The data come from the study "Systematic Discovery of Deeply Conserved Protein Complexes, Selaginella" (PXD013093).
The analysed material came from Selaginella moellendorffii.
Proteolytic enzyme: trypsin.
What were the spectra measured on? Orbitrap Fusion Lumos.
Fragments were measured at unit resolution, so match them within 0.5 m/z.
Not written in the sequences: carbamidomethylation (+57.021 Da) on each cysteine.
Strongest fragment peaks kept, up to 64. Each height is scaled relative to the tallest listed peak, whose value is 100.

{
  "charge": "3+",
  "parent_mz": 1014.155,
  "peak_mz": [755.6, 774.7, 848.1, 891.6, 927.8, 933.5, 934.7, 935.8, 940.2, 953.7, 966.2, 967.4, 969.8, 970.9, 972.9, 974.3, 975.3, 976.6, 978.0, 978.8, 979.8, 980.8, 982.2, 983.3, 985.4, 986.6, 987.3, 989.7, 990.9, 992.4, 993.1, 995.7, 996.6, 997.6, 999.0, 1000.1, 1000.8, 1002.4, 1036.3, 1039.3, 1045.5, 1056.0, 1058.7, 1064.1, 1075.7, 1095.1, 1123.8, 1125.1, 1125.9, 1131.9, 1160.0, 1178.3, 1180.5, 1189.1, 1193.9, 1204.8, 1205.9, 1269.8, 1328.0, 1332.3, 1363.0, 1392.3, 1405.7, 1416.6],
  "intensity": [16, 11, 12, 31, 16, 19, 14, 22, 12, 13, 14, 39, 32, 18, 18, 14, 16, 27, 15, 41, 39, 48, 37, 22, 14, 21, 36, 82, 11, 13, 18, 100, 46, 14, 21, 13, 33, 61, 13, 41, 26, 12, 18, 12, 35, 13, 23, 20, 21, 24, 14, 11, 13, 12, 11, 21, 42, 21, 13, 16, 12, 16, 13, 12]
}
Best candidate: TVDLNDVNVIDFAFDGADEVDASMNLIK
Est. probability: 0.90
Formula: C132H206N32O48S
Theoretical neutral mass: 3039.4383 Da
Share of listed intensity explained: 7%
Annotated peaks: b20^2 at 1075.7, y8 at 891.6, y19^2 at 1036.3, b11-H2O at 1180.5, b13 at 1416.6